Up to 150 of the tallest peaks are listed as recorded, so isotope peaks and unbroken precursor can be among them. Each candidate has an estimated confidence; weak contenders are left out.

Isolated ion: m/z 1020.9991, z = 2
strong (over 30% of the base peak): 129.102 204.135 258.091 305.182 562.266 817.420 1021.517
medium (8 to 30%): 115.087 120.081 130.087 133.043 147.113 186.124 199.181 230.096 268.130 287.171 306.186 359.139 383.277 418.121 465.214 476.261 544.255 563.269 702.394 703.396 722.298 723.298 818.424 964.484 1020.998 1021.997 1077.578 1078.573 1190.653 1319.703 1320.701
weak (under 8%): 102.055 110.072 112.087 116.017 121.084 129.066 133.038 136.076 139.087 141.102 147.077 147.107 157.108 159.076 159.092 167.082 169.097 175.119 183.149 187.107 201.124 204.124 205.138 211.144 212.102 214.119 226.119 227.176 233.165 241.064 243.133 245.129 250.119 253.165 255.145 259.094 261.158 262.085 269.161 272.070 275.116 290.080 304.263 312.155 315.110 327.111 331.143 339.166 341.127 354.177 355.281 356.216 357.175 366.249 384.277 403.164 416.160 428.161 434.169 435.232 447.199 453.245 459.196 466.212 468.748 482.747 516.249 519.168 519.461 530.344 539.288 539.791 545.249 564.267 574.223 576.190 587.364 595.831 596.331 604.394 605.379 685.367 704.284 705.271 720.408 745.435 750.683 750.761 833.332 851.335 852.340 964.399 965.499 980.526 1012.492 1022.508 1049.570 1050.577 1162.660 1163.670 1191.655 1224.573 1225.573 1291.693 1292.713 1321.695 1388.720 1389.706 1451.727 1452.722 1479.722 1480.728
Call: IIRFGDDFLLEC[Carbamidomethyl]PC[Carbamidomethyl]TGK (99%)
Chemical formula: C90H141N23O27S2 | Error: +1.4 ppm | Explained intensity: 74% | Backbone bonds with an ion: 15 of 16 | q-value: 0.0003 | Neutral mass: 2039.984 Da | Residues the ladder does not order: none
Ion assignments: 102.06 imm E, 112.09 imm R-NH3, 120.08 imm F, 121.08 imm F 13C, 129.10 y1-H2O, 130.09 y1-NH3, 133.04 imm C(cam), 147.11 y1, 159.08 int. TG, 186.12 y2-H2O, 187.11 y2-NH3, 199.18 a2, 204.14 y2, 205.14 y2 13C, 227.18 b2, 230.10 int. C[Carbamidomethyl]P-CO, 233.17 int. FL-CO, 243.13 int. LE, 258.09 int. C[Carbamidomethyl]P, 259.09 int. C[Carbamidomethyl]P 13C, 261.16 int. FL, 262.09 int. C[Carbamidomethyl]T, 272.07 int. EC[Carbamidomethyl]-H2O, 287.17 y3-H2O, 290.08 int. EC[Carbamidomethyl], 305.18 y3, 306.19 y3 13C, 341.13 int. PC[Carbamidomethyl]T-H2O, 355.28 a3, 356.22 int. LLE, 359.14 int. PC[Carbamidomethyl]T, 366.25 b3-NH3, 383.28 b3, 384.28 b3 13C, 403.16 int. LEC[Carbamidomethyl], 416.16 int. PC[Carbamidomethyl]TG, 418.12 int. C[Carbamidomethyl]PC[Carbamidomethyl], 447.20 y4-H2O, 465.21 y4, 466.21 y4 13C, 482.75 b8^2, 516.25 int. LLEC[Carbamidomethyl], 519.17 int. C[Carbamidomethyl]PC[Carbamidomethyl]T, 530.34 b4, 539.29 b9^2, 539.79 b9^2 13C, 544.26 y5-H2O, 562.27 y5, 563.27 y5 13C, 587.36 b5, 595.83 b10^2, 596.33 b10^2 13C, 685.37 b6-NH3, 702.39 b6, 703.40 b6 13C, 704.28 y6-H2O, 705.27 y6-NH3, 722.30 y6, 723.30 y6 13C, 817.42 b7, 818.42 b7 13C, 833.33 y7-H2O, 851.34 y7, 852.34 y7 13C, 964.48 b8, 1012.49 precursor-NH3^2, 1021.00 precursor^2, 1077.58 b9, 1078.57 b9 13C, 1162.66 a10, 1163.67 a10 13C, 1190.65 b10, 1191.66 b10 13C, 1224.57 y10, 1225.57 y10 13C, 1319.70 b11, 1320.70 b11 13C, 1321.70 b11 13C2, 1451.73 a12, 1452.72 a12 13C, 1479.72 b12, 1480.73 b12 13C

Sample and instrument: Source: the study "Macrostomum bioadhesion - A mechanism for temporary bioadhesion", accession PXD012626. The analysed material came from Macrostomum lignano. Sample conditions: strain: DV1. Protein cleavage by trypsin. These are HCD spectra acquired on Q Exactive.